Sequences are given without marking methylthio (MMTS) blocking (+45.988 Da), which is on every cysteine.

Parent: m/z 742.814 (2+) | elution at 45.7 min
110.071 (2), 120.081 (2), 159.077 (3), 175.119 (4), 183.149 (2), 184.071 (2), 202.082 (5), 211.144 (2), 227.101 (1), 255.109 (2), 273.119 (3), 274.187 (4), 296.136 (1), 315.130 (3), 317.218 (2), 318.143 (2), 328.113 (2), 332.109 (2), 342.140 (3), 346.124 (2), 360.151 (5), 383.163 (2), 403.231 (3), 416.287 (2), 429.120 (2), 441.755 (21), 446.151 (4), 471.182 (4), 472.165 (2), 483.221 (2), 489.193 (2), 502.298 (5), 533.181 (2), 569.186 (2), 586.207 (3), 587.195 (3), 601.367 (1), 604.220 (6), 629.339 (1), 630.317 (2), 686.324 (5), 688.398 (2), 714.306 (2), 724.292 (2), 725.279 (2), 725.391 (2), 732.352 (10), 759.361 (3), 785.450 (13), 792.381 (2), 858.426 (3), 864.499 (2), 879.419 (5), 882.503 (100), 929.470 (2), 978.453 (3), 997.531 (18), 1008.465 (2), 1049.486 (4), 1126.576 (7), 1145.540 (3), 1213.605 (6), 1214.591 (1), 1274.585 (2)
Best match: ETDMEFPSQGESK (good, 90%)
Chemical formula: C61H93N15O26S | Calculated mass: 1483.6137 Da | Share of listed intensity explained: 7% | Bonds covered: 4 of 12 | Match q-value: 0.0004
Identified fragments:
110.071 2 n/a
120.081 2 Imm-F
159.077 3 n/a
175.119 4 n/a
183.149 2 n/a
184.071 2 n/a
202.082 5 n/a
211.144 2 n/a
227.101 1 n/a
255.109 2 n/a
273.119 3 n/a
274.187 4 n/a
296.136 1 n/a
315.130 3 n/a
317.218 2 n/a
318.143 2 n/a
328.113 2 b3-18
332.109 2 n/a
342.140 3 n/a
346.124 2 b3
360.151 5 n/a
383.163 2 n/a
403.231 3 n/a
416.287 2 n/a
429.120 2 n/a
441.755 21 n/a
446.151 4 n/a
471.182 4 n/a
472.165 2 n/a
483.221 2 n/a
489.193 2 n/a
502.298 5 n/a
533.181 2 n/a
569.186 2 n/a
586.207 3 n/a
587.195 3 n/a
601.367 1 n/a
604.220 6 n/a
629.339 1 n/a
630.317 2 n/a
686.324 5 n/a
688.398 2 n/a
714.306 2 n/a
724.292 2 n/a
725.279 2 n/a
725.391 2 n/a
732.352 10 y7
759.361 3 n/a
785.450 13 n/a
792.381 2 n/a
858.426 3 n/a
864.499 2 n/a
879.419 5 y8
882.503 100 n/a
929.470 2 n/a
978.453 3 n/a
997.531 18 n/a
1008.465 2 y9
1049.486 4 n/a
1126.576 7 n/a
1145.540 3 n/a
1213.605 6 n/a
1214.591 1 n/a
1274.585 2 n/a
Further peaks fit a co-eluting peptide: ASNSEDPPSVVEVR, 2+, precursor 743.36. Ions: 159.077 [b2], 175.119 [y1], 273.119 [b3], 274.187 [y2], 360.151 [b4], 403.231 [y3], 489.193 [b5], 502.298 [y4], 601.367 [y5], 604.220 [b6], 688.398 [y6], 785.450 [y7], 882.503 [y8], 997.531 [y9], 1126.576 [y10], 1213.605 [y11]

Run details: The sample material stems from Rattus norvegicus. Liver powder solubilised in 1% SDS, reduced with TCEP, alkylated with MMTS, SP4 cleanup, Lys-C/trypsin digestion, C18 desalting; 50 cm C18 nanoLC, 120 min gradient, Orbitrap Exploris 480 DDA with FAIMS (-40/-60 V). Sample details: strain: BXH6 recombinant inbred; material: liver; genotype: Tuft1 nonsense mutant. The sample was digested using trypsin. The mass spectrometer used was Orbitrap Exploris 480, with HCD as the fragmentation method.